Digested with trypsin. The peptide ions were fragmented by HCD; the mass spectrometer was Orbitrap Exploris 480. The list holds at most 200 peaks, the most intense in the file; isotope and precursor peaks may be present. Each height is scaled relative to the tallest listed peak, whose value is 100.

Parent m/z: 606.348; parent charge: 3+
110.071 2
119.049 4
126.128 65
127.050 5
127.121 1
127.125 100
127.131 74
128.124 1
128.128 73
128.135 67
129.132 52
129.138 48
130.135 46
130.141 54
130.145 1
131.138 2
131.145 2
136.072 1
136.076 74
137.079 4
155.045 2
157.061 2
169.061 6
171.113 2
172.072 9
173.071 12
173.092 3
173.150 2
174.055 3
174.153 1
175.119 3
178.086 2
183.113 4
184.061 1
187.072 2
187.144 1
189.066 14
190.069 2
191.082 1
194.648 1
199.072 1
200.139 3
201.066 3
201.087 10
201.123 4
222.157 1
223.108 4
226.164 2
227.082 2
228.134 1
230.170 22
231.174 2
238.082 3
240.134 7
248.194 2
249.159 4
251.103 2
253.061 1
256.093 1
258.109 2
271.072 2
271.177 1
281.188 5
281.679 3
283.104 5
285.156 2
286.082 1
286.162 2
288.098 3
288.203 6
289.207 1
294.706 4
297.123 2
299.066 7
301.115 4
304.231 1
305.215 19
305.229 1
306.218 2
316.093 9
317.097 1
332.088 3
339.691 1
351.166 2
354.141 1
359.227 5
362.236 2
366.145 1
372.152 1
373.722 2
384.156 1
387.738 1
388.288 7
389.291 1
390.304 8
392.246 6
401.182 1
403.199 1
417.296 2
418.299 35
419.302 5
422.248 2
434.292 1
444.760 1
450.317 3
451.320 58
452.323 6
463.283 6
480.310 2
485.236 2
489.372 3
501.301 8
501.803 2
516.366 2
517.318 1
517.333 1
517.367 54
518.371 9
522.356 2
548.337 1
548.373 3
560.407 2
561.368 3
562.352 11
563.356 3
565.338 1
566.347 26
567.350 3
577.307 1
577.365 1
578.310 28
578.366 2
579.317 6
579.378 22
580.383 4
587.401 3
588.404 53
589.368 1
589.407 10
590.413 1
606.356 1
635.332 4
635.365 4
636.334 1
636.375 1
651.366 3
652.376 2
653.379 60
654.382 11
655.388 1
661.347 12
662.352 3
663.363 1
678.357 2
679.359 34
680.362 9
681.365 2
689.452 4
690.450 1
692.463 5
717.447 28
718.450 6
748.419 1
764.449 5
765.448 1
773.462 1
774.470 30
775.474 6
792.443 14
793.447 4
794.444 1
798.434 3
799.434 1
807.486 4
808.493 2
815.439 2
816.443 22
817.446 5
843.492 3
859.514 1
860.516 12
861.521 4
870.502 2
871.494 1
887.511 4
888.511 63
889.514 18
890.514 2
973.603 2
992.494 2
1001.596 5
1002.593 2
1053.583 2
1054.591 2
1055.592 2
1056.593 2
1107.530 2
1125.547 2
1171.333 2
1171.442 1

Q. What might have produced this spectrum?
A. [TMTpro]-LVAEGNLYSDK[TMTpro]
Reliability: 0.99

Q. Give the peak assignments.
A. y1+ 451.320; y1++ 226.164; y2+ 566.347; y3+ 653.379; y4+ 816.443; b1+ 418.299; b2+ 517.367; b3+ 588.404; b4+ 717.447; b5+ 774.470; b6+ 888.511; b7+ 1001.596; y1-NH3+ 434.292; y2-H2O+ 548.337; y3-H2O+ 635.365; y4-H2O+ 798.434; b6-H2O+ 870.502; a1+ 390.304; a2+ 489.372; a3+ 560.407; a4+ 689.452; a6+ 860.516; a7+ 973.603; int. EG-H2O 169.061; int. VA 171.113; int. GN 172.072; int. AE-CO 173.092; int. EG 187.072; int. NL-CO 200.139; int. AE 201.087; int. YS-CO 223.108; int. NL 228.134; int. YS 251.103; int. AEG 258.109; int. EGN-H2O 283.104; int. GNL 285.156; int. EGN 301.115; int. AEGN 372.152; immonium Y 136.076; cleaved tag 305.215; tag reporter 126.128; tag reporter 127.121; tag reporter 127.125; tag reporter 127.131; tag reporter 128.124; tag reporter 128.128; tag reporter 128.135; tag reporter 129.132; tag reporter 129.138; tag reporter 130.135; tag reporter 130.141; tag reporter 130.145; tag reporter 131.138; tag reporter 131.145; immonium Y isotope 137.079; cleaved tag isotope 306.218; b1+ isotope 419.302; y1+ isotope 452.323; b2+ isotope 518.371; y2+ isotope 567.350; b3+ isotope 589.407; b3+ 2nd isotope 590.413; y3+ isotope 654.382; y3+ 2nd isotope 655.388; a4+ isotope 690.450; b4+ isotope 718.450; b5+ isotope 775.474; y4-H2O+ isotope 799.434; y4+ isotope 817.446; a6+ isotope 861.521; b6+ isotope 889.514; b6+ 2nd isotope 890.514; b7+ isotope 1002.593